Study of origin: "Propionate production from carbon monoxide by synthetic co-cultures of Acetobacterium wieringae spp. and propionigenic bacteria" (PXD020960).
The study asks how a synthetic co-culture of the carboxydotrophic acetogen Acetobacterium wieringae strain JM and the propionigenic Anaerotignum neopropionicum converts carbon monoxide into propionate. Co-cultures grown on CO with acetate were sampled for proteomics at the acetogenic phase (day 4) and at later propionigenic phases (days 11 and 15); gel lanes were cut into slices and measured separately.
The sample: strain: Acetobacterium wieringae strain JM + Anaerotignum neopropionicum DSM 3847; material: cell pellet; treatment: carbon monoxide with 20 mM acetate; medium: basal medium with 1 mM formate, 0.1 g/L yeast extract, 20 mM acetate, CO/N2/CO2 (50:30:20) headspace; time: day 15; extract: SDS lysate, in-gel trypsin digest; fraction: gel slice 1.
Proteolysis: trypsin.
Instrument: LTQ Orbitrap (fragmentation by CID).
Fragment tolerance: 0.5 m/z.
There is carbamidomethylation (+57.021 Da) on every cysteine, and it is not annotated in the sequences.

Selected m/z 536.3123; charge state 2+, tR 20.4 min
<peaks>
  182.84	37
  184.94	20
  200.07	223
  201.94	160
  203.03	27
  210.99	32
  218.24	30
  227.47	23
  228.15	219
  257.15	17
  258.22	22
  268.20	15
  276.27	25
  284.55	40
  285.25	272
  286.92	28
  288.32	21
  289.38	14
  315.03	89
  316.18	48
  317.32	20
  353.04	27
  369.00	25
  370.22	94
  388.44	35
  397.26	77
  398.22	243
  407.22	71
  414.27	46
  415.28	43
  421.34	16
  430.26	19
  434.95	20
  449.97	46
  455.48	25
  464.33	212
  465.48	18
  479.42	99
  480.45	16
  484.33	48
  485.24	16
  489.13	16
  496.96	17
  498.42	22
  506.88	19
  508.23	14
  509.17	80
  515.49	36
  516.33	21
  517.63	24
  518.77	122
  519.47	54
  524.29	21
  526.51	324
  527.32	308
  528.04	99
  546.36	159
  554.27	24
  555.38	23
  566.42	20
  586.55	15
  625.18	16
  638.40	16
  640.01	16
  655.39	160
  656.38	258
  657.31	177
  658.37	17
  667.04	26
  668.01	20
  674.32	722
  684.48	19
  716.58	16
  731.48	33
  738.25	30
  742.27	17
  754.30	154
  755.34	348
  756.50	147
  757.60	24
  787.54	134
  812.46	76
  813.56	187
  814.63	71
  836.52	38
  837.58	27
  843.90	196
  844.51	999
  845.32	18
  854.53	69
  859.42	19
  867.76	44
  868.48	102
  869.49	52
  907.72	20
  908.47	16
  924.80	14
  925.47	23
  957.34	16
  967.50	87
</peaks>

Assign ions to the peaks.
218.24 (y2 +AK), 546.36 (y6), 674.32 (y7 +Q), 787.54 (y8 +I), 844.51 (y9 +G), 479.42 (y10++ +L), 228.15 (b2 +NL), 285.25 (b3 +G), 398.22 (b4 +I), 526.51 (b5 +Q), 755.34 (b8 +GTA), 854.53 (b9 +V), 925.47 (b10 +A), 836.52 (b9-H2O), 200.07 (a2 or y2-H2O), 370.22 (a4 or y4-H2O), 656.38 (y7-H2O or a7), 756.50 (b8 M+1), 845.32 (y9 M+1)

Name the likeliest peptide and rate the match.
{"NLGIQGTAVAK": "99%"}

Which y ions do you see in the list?
y2, y6, y7, y8, y9 and y10.

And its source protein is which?
Pyridine nucleotide-disulfide oxidoreductase (FXB42_05925, A0A5D0WR22, Acetobacterium wieringae), residues 329 to 339 (not unique: other genes encoding it, 2).

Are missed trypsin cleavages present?
No site was missed.

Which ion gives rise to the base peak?
Ion y9 is the peak at m/z 844.51: the last 9 residues (GIQGTAVAK), charge 1+.